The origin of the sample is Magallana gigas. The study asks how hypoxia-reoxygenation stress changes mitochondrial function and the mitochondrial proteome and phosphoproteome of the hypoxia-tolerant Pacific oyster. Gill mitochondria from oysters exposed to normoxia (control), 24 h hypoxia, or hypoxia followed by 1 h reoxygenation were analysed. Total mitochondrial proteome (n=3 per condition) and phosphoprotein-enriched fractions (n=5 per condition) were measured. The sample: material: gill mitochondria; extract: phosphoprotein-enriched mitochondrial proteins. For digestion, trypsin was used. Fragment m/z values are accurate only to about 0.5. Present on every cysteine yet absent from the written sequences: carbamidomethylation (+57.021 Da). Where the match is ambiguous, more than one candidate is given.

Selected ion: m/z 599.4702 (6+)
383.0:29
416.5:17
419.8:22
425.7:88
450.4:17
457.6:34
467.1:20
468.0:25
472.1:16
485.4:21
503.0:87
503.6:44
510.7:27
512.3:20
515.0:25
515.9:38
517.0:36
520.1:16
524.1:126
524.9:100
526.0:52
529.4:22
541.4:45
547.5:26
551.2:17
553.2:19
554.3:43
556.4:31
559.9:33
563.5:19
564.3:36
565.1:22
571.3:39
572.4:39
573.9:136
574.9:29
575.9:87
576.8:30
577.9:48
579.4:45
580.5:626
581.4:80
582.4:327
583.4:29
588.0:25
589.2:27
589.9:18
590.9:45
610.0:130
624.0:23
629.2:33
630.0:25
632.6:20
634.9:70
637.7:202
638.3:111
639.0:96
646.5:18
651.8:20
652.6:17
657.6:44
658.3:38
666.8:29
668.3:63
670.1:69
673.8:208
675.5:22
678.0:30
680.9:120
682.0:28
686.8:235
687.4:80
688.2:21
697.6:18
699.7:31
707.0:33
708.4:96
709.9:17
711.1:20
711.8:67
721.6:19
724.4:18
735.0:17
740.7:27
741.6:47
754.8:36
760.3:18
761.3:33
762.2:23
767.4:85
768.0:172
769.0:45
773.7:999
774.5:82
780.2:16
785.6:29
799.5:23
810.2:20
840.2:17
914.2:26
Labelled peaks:
610.0,y16+++
639.0,y17+++
773.7,y21+++
573.9,b10++
768.0,b13++
524.1,y4 or b9++
686.8,y19+++ or b12++
Likeliest peptide: LDPHQWGVNVQPYSGSPANFEAFTALLKPHDR
Posterior probability: 98%
Alternative assignments: none close
Modified residues: none
Formula: C164H239N45O47
Error: +2.2 ppm
Share of listed intensity explained: 29%
Backbone bonds with an ion: 5 of 31
Observed mass: 3590.778 Da
Stretches of unproven order: L1-V10, P12-Y13, S14-G15, P17-R32